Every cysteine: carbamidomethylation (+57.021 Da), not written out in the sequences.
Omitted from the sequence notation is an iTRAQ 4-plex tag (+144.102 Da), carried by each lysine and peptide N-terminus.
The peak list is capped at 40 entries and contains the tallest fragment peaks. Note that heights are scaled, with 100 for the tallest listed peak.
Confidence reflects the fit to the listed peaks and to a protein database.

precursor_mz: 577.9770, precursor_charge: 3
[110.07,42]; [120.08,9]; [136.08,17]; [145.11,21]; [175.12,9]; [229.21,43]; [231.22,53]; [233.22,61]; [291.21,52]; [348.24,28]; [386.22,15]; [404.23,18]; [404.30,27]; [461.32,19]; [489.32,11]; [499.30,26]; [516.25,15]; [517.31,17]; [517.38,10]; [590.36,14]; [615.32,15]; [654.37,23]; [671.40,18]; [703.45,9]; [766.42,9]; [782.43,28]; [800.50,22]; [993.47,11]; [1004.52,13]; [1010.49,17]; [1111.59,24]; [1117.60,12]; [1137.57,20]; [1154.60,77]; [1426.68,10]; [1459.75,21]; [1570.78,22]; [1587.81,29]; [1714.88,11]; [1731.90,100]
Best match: QNEVLTGYEQLK and a sodium ion in place of a proton (+21.982 Da), position not fixed by the fragments 90%
Annotated peaks: 1731.90 is parent; 291.21 is y(1); 404.30 is y(2); 1459.75 is y(11); 145.11 is cleaved tag; 136.08 is imm. Y; 516.25 is b(3); 615.32 is b(4); 1004.52 is y(7); 1117.60 is y(8)

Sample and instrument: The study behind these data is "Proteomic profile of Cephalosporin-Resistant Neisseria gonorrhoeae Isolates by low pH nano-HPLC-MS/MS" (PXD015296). Sampled organism(s): Neisseria gonorrhoeae. Conditions of this sample: material: cells; medium: GC agar; time: 20 h growth; extract: whole-cell lysate, tryptic peptides; itraq channels: reference strain ATCC 49226 (114) and three cephalosporin-resistant clinical isolates (115, 116, 117). Digested with trypsin. Measured on Q Exactive.